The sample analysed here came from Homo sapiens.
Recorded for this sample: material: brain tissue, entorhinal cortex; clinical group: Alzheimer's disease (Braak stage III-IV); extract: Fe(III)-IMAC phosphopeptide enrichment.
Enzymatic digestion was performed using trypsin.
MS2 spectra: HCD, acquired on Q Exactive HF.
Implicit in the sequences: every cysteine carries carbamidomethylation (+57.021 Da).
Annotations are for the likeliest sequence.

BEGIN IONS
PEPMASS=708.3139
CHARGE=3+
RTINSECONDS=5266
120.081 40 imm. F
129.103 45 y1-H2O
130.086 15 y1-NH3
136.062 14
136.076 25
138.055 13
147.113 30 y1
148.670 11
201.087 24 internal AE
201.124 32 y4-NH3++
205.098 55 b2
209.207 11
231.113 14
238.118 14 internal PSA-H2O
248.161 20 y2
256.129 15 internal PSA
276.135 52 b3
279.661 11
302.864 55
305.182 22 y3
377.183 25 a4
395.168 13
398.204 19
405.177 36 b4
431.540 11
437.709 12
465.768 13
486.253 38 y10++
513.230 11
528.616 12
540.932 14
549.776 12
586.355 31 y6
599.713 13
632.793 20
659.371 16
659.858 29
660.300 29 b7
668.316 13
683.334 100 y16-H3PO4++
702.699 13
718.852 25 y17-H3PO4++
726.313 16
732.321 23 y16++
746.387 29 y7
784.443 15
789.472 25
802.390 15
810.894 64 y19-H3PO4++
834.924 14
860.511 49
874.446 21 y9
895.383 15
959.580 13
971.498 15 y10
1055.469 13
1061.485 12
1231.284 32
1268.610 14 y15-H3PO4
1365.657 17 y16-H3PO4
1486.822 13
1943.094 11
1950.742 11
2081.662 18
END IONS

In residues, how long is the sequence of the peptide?
23 amino acid residues.

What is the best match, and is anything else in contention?
FGAEPSAPGGGGS(ph)PGACPALGTK (0.99)

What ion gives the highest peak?
Peak m/z 683.334 -> y16-H3PO4++: the last 16 residues (PGGGGSPGACPALGTK), charge 2+ after loss of phosphoric acid.

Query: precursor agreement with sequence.
Theory gives m/z 708.3136; the error is then +0.4 ppm.

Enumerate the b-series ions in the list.
b2, b3, b4 and b7.

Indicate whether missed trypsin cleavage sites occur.
No.